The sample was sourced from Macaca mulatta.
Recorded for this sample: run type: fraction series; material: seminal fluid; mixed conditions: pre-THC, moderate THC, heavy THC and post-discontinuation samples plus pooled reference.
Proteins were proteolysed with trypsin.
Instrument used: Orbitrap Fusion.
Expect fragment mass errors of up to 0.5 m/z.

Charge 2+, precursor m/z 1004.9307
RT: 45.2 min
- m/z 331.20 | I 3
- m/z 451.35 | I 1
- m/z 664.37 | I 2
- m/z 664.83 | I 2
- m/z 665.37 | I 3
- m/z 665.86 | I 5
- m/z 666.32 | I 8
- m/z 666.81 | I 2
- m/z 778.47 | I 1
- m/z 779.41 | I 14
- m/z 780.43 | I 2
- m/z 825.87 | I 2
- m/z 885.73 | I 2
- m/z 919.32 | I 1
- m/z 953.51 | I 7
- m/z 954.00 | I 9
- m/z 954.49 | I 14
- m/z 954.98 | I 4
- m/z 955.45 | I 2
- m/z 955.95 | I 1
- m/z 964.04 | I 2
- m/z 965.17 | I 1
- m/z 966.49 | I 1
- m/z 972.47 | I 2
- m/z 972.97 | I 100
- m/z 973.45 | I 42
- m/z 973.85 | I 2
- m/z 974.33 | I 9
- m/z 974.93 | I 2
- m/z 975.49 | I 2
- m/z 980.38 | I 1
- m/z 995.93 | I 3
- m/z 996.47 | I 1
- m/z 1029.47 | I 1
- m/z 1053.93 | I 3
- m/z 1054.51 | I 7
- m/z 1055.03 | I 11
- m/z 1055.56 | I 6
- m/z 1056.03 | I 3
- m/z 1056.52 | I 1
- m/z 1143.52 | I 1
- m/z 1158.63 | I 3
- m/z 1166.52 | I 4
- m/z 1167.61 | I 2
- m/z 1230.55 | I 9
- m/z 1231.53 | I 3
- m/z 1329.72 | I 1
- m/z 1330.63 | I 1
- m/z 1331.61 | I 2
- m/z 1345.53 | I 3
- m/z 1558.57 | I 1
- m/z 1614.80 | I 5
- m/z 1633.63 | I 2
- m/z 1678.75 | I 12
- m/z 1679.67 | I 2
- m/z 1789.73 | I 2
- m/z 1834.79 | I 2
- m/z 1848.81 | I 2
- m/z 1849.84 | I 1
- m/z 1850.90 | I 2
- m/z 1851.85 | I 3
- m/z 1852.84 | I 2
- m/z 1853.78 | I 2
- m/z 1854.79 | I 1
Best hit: [TMTpro]-AC[Carbamidomethyl]GADSYEM[Oxidation]EEDGVR
Confidence: fairly confident
Mods: a TMTpro tag on the N-terminus, carbamidomethylation on C2 and oxidation on M9; Share of listed intensity explained: 17%; Cleavages seen: 7 of 14; From protein: Epidermal growth factor receptor (EGFR, P55245); Protein positions: 310-324; Order taken from the database: C2-A4, S6-Y7, M9-D12, G13-V14
Explained peaks:
| m/z | ion |
|---|---|
| 331.20 | y3+ |
| 664.37 | b4+ |
| 779.41 | b5+ |
| 780.43 | b5+ isotope |
| 995.93 | parent-H2O++ |
| 1029.47 | b7+ |
| 1158.63 | b8+ |
| 1230.55 | y10+ |
| 1231.53 | y10+ isotope |
| 1345.53 | y11+ |
| 1633.63 | y14+ |
| 1678.75 | b12+ |
| 1679.67 | b12+ isotope |
| 1834.79 | b14+ |